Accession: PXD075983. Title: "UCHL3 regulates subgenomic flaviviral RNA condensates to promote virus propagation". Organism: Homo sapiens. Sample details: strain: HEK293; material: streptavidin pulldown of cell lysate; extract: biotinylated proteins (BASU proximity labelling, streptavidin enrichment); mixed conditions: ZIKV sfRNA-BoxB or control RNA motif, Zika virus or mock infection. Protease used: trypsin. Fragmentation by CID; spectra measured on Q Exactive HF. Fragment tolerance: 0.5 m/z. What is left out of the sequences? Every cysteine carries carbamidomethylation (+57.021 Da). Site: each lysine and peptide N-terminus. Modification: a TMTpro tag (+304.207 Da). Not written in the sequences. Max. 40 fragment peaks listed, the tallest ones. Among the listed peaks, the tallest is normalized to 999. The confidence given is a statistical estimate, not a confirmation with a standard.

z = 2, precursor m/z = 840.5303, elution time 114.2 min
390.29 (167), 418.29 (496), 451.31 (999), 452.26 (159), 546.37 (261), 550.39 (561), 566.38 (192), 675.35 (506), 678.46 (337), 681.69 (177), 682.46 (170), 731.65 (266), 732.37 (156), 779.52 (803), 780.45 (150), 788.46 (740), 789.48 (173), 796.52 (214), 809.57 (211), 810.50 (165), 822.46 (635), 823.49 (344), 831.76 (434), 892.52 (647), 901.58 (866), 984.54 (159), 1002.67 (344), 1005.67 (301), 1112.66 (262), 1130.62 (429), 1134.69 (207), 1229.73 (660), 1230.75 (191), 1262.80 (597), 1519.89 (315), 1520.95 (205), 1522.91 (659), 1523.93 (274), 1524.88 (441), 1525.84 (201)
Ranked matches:
* IQEILTQVK | 99%
PTMs: only the fixed ones | Elemental formula: C64[13C]14H136N14[15N]4O21 | Error: -1.1 ppm | Explained intensity: 69% | Backbone bonds with an ion: 8 of 8 | From protein: Insulin-like growth factor 2 mRNA-binding protein 3 (IGF2BP3, O00425) | Position in protein: 553-561 | Taxon: Homo sapiens | Precursor neutral mass: 1679.046 Da | Order not shown by the fragments: none
Annotated peaks:
451.31,y1 +K
550.39,y2 +V
678.46,y3 +Q
779.52,y4 +T
892.52,y5 +L
1005.67,y6 +I
1134.69,y7 +E
1262.80,y8 +Q
418.29,b1 +I
546.37,b2 +Q
675.35,b3 +E
788.46,b4 +I
901.58,b5 +L
1002.67,b6 +T
1130.62,b7 +Q
1229.73,b8 +V
984.54,b6-18
1112.66,b7-18
390.29,a1
831.76,prec-18^2
452.26,y1 13C
780.45,y4 13C
789.48,b4 13C
1230.75,b8 13C